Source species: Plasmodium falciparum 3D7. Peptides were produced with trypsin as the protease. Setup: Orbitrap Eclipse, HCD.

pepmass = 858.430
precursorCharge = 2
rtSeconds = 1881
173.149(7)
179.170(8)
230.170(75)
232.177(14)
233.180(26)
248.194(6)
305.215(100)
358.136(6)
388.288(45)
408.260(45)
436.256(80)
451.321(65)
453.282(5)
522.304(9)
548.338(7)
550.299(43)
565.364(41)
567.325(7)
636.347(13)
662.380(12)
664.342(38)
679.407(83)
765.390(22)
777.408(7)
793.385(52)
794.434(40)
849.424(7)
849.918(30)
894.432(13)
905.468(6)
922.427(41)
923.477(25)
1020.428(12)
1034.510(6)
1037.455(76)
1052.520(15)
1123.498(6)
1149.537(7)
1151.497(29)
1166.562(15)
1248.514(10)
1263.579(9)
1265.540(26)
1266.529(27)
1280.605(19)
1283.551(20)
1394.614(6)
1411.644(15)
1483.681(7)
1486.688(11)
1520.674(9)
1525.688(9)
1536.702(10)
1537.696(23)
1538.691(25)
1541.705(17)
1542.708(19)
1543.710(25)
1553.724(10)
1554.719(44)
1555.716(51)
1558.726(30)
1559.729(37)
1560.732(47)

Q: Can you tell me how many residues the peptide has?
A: The peptide has 9 residues.

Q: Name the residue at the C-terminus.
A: That is lysine (K).

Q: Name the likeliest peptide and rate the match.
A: (tmtpro)-MNNEEDNNK(tmtpro), 0.99

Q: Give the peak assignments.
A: 305.215 is tag ion | 679.407 is y3 | 436.256 is b1 | 1037.455 is b6 | 451.321 is y1 | 793.385 is b4 | 408.260 is a1 | 550.299 is b2 | 565.364 is y2 | 922.427 is b5 | 794.434 is y4 | 664.342 is b3 | 849.918 is precursor-NH3^2 | 1151.497 is b7 | 1265.540 is b8 | 923.477 is y5 | 765.390 is a4 | 1280.605 is y8 | 1052.520 is y6 | 1166.562 is y7 | 894.432 is a5 | 636.347 is a3 | 662.380 is y3-NH3 | 1020.428 is b6-NH3 | 1248.514 is b8-NH3 | 522.304 is a2 | 1263.579 is y8-NH3 | 548.338 is y2-NH3 | 1149.537 is y7-NH3 | 849.424 is precursor-H2O^2 | 777.408 is y4-NH3 | 1123.498 is a7 | 358.136 is int NNE | 905.468 is y5-H2O | 1034.510 is y6-H2O